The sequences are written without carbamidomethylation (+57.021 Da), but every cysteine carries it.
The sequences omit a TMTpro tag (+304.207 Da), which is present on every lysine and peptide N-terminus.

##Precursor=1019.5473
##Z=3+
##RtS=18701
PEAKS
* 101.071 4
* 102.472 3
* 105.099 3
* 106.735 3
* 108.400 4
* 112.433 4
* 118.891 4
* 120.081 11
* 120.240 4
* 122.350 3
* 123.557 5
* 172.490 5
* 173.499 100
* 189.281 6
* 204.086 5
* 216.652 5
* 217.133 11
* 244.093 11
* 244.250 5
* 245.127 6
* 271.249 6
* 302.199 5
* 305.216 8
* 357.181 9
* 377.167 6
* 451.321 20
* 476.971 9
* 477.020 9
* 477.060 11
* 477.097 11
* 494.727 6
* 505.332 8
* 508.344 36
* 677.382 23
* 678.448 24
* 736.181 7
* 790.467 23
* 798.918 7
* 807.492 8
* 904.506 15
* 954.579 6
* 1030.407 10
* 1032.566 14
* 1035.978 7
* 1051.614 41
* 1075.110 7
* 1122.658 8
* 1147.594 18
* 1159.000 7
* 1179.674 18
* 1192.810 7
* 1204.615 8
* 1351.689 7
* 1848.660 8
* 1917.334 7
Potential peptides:
1. SIGDINQDGFQDIAVGAPFEGLGK: confident, 99%
Precursor error: +2.9 ppm; Intensity explained: 51%; Bonds covered: 15 of 23; Protein's organism: Mus musculus; Observed mass: 3055.620 Da; Specificity: one end was not made by the enzyme; Order not shown by the fragments: S1-I2, G3-D4, Q11-V15, P18-F19, G21-L22
Explained peaks:
mz,ion
451.321,y1
508.344,y2
678.448,y4
807.492,y5
1051.614,y7
1122.658,y8
1179.674,y9
505.332,b2
677.382,b4
790.467,b5
904.506,b6
1032.566,b7
1147.594,b8
1204.615,b9
1351.689,b10
217.133,int PF-CO
244.093,int QD
245.127,int PF
101.071,imm(Q)
120.081,imm(F)
305.216,intact tag

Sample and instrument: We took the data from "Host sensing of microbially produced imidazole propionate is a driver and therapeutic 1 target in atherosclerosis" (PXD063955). Derived from Mus musculus. Proteins were digested with trypsin. The instrument was Orbitrap Fusion, and the fragmentation method was HCD.